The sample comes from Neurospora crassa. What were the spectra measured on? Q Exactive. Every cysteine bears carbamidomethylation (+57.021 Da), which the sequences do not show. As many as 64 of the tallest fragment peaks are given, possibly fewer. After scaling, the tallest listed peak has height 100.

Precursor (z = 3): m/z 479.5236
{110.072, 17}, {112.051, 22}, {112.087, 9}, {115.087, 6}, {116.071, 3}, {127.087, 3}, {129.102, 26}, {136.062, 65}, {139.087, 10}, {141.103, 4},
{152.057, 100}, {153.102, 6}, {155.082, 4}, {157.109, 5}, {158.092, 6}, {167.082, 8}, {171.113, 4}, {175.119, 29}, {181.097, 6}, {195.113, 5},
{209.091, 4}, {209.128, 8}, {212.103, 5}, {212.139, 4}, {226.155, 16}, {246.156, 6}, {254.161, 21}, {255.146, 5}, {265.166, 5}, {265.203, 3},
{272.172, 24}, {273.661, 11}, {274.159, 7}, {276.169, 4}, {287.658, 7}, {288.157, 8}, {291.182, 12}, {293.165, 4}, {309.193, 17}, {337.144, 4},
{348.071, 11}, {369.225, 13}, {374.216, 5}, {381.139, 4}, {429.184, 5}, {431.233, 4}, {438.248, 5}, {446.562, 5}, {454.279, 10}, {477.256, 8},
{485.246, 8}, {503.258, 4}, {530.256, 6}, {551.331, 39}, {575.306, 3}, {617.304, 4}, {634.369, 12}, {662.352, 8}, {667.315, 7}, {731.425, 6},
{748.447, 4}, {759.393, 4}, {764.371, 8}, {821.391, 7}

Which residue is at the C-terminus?
R = arginine.

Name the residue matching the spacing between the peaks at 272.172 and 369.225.
The residue matching the gap of 97.053 is proline (P), residue mass 97.053.

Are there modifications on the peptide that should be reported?
Yes. What should be reported: oxidation on M3 and phosphorylation on S9.

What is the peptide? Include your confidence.
- EDM(ox)STPSHS(ph)PPR [99%]

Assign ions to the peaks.
| m/z | ion |
|---|---|
| 175.119 | y1+ |
| 272.172 | y2+ |
| 369.225 | y3+ |
| 337.144 | y5++ |
| 429.184 | y7++ |
| 157.109 | y1-H2O+ |
| 158.092 | y1-NH3+ |
| 254.161 | y2-H2O+ |
| 255.146 | y2-NH3+ |
| 438.248 | y4-H3PO4+ |
| 575.306 | y5-H3PO4+ |
| 288.157 | y5-H3PO4++ |
| 759.393 | y7-H3PO4+ |
| 110.072 | immonium H |
| 112.087 | immonium R-NH3 |

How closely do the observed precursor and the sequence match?
The expected m/z is 479.5219, making the error +3.5 ppm.

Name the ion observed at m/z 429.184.
mz=429.184; ion=y7++; description=the last 7 residues (PSHSPPR), charge 2+